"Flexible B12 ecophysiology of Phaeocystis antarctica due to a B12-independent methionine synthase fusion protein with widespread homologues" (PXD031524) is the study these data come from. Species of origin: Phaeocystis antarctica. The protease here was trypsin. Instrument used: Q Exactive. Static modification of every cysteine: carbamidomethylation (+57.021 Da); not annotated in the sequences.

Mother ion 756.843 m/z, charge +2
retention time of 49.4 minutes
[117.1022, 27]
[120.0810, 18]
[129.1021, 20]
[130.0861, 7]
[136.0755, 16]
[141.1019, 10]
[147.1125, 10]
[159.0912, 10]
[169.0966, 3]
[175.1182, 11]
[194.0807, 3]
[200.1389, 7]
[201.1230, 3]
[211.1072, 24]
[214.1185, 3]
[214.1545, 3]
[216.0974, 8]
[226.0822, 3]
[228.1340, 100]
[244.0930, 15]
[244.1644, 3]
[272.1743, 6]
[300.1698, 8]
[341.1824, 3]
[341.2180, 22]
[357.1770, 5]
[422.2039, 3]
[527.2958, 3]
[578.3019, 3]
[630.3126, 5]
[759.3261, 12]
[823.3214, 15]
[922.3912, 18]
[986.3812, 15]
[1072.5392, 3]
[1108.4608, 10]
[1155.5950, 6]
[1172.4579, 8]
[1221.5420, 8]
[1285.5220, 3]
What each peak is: y1-H2O (129.10), y1-NH3 (130.09), imm. Y (136.08), y1 (147.11), imm. W (159.09), a2 (200.14), b2-NH3 (211.11), internal DQ-CO (216.10), b2 (228.13), internal DQ (244.09), internal LW-CO (272.17), internal LW (300.17), b3 (341.22), y3 (422.20), b4 (527.30), y7-CH4SO (759.33), y7 (823.32), y8-CH4SO (922.39), y8 (986.38), y9-CH4SO (1108.46), y9 (1172.46), y10-CH4SO (1221.54)
Leading candidate: VQLWYGDNDQM[Oxidation]K
Estimated probability: 99%
PTMs: oxidation on M11; Molecular formula: C66H97N17O22S; Cleavages seen: 6 of 11; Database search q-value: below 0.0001; Protein: Membrane insertase YidC/Oxa/ALB C-terminal domain-containing protein (PANT1444_LOCUS7229, A0A7S0HJY6); Position in protein: 172-183; Protein's organism: Phaeocystis antarctica; Neutral mass: 1511.671 Da; Residues whose order the peaks leave open: V1-Q2, G6-D9, Q10-M11